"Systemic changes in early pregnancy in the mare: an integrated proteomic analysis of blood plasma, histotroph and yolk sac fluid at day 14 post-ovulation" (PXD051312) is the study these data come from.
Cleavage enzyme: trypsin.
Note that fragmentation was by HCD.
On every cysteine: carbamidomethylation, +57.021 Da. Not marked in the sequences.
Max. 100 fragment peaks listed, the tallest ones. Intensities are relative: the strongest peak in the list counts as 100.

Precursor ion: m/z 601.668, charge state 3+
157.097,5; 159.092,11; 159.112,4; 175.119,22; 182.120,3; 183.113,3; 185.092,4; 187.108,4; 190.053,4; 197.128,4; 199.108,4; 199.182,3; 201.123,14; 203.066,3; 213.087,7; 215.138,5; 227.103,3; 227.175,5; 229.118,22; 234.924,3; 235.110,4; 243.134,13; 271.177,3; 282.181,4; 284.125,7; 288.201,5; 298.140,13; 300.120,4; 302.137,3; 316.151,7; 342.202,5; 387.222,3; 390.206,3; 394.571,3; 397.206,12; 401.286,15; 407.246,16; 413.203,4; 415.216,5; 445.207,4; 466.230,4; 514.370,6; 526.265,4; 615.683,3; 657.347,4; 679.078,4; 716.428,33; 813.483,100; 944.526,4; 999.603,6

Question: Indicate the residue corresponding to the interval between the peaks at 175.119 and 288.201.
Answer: Between the peaks lies a gap of 113.082, matching leucine or isoleucine (L/I), for which the residue mass is 113.084.

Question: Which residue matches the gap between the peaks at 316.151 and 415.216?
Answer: The difference is 99.065, which corresponds to valine (V), residue mass 99.068.

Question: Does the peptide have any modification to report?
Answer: Nope.

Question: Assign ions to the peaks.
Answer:
175.12,y1
288.20,y2
401.29,y3
514.37,y4
716.43,y6
813.48,y7
407.25,y7^2
229.12,b2
316.15,b3
415.22,b4
657.35,b6
271.18,y2-NH3
298.14,b3-H2O
397.21,b4-H2O
201.12,a2
387.22,a4
159.11,int. SV-CO
185.09,int. PD-CO
187.11,int. SV
197.13,int. VP
199.18,int. LL-CO
203.07,int. DS
213.09,int. PD
215.14,int. IE-CO
227.18,int. LL
243.13,int. IE
300.12,int. PDS
342.20,int. VIE
413.20,int. PDSL

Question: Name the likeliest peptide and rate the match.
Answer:
1) LDSVIEFSVPDSLLIR	firm, 99%

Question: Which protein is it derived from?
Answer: Adenylate kinase 2, mitochondrial (AK2, F6XJN4), residues 124 to 139.